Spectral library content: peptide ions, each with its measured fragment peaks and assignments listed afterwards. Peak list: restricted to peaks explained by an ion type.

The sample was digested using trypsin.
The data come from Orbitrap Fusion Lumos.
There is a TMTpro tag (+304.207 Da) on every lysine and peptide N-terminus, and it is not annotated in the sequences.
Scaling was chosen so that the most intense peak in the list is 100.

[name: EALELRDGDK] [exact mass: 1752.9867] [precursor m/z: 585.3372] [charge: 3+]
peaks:
(305.214,20.73)(whole tag) (434.257,34.90)(b1) (451.320,54.09)(y1) (504.293,100.00)(y6²⁺) (508.806,15.12)(b6²⁺) (618.378,32.69)(b3) (623.370,28.95)(y3) (652.344,71.67)(b9²⁺)
(660.875,27.83)(y9²⁺) (738.396,32.18)(y4) (747.421,83.39)(b4)
$$$$
How sure: confident, 99%

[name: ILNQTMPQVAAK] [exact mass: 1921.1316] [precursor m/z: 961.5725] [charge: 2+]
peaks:
(305.215,19.78)(whole tag) (390.304,34.39)(a1) (418.298,74.88)(b1) (451.318,64.05)(y1) (522.356,32.00)(y2) (531.382,27.88)(b2) (593.394,38.00)(y3) (645.424,26.69)(b3)
(773.483,28.93)(b4) (874.532,41.20)(b5) (917.574,100.00)(y6) (953.066,11.89)(precursor-NH3²⁺) (1005.573,41.04)(b6)
$$$$
How sure: confident, 99%

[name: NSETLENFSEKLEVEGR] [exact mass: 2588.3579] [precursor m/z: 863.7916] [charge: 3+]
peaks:
(232.140,100.00)(y2) (305.214,32.80)(whole tag) (361.182,34.49)(y3) (419.258,40.59)(b1) (460.250,69.39)(y4) (567.842,24.96)(y7²⁺) (589.293,37.43)(y5) (635.332,56.58)(b3)
(702.375,34.13)(y6) (736.379,65.80)(b4) (806.437,31.25)(y11²⁺) (849.463,52.04)(b5) (857.787,30.40)(precursor-H2O³⁺) (858.120,79.59)(precursor-NH3³⁺) (944.502,24.58)(b11²⁺) (978.515,88.81)(b6)
(1092.547,34.35)(b7) (1179.610,24.64)(b15²⁺) (1180.112,45.05)(b15²⁺+i) (1350.757,37.23)(y9) (1611.869,26.13)(y11)
$$$$
How sure: confident, 99%

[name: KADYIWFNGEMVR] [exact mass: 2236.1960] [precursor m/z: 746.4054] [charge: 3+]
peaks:
(305.214,21.09)(whole tag) (405.226,23.38)(y3) (462.293,100.00)(b3²⁺) (543.825,55.33)(b4²⁺) (591.291,18.29)(y5) (600.365,72.37)(b5²⁺) (693.405,35.81)(b6²⁺) (705.334,22.66)(y6)
(852.394,39.28)(y7) (1038.491,51.59)(y8) (1314.630,54.11)(y10) (1315.626,61.46)(y10+i) (1500.694,26.78)(y12)
$$$$
How sure: confident, 99%

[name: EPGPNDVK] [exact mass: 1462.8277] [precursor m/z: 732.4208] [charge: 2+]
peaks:
(305.214,7.61)(whole tag) (366.176,2.55)(internal PGPN) (406.262,20.16)(a1) (434.257,100.00)(b1) (438.758,5.85)(y5²⁺) (451.320,29.87)(y1) (481.204,11.35)(internal PGPND) (515.795,27.73)(y7²⁺)
(531.311,2.54)(b2) (550.388,31.51)(y2) (580.272,3.18)(internal PGPNDV) (588.331,8.00)(b3) (665.415,8.90)(y3) (723.416,5.45)(precursor-H2O²⁺) (779.461,2.72)(y4) (799.423,3.65)(b5)
(876.517,14.42)(y5) (914.453,19.68)(b6) (933.531,9.24)(y6) (1012.575,2.75)(y7-H2O) (1013.529,9.10)(b7) (1030.584,93.96)(y7)
$$$$
How sure: confident, 99%

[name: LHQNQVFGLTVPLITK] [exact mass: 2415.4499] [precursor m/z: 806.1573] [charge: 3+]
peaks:
(183.149,7.43)(internal PL-CO) (211.144,12.25)(internal PL) (305.214,3.01)(whole tag) (324.227,3.42)(y3-H2O²⁺) (342.211,5.82)(b3²⁺) (399.232,23.45)(b4²⁺) (438.297,9.15)(y5²⁺) (451.319,22.40)(y1)
(463.261,100.00)(b5²⁺) (504.284,6.98)(b6-NH3²⁺) (512.795,69.82)(b6²⁺) (552.367,48.27)(y2) (555.357,14.94)(b2) (586.329,23.34)(b7²⁺) (606.328,6.20)(b8-NH3²⁺) (614.840,37.08)(b8²⁺)
(665.451,27.47)(y3) (671.381,6.28)(b9²⁺) (683.415,9.66)(b3) (712.900,37.65)(b10-H2O²⁺) (778.534,8.56)(y4) (797.457,7.65)(b4) (875.586,82.08)(y5) (925.517,8.69)(b5)
(974.654,4.21)(y6) (1024.583,10.74)(b6) (1075.701,3.61)(y7) (1171.650,2.99)(b7) (1341.761,2.89)(b9) (1424.802,3.02)(b10-H2O)
$$$$
How sure: confident, 99%